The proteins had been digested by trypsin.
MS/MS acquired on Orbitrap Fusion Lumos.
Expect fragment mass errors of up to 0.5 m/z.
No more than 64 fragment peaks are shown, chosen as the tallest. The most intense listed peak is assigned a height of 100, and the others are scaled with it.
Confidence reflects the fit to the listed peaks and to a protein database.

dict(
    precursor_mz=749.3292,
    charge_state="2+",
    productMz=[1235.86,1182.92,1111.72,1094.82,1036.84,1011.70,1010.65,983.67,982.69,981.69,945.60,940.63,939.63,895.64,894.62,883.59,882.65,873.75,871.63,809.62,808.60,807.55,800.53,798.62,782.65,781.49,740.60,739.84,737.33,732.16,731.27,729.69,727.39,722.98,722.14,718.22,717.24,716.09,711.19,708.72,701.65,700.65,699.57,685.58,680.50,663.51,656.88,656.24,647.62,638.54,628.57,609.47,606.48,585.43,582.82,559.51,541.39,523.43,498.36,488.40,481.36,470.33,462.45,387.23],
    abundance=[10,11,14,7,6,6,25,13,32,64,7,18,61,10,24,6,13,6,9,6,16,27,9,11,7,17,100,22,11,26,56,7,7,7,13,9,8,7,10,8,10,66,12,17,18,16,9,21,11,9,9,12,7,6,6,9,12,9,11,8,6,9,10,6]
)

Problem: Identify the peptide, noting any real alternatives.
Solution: SVEATAGTTAM[Oxidation]DGDR (confidence 99%)

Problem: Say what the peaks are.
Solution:
740.60  p-H2O++
939.63  y9
1010.65  y10
940.63  y9 iso1
680.50  y6
781.49  y7
1111.72  y11
882.65  y8
609.47  y5
699.57  b8-H2O
541.39  b6-H2O
462.45  y4
800.53  b9-H2O
871.63  b10-H2O
470.33  b5-H2O or y9++
559.51  b6
488.40  b5
782.65  y7 iso1
883.59  y8 iso1
1011.70  y10 iso1
1036.84  b11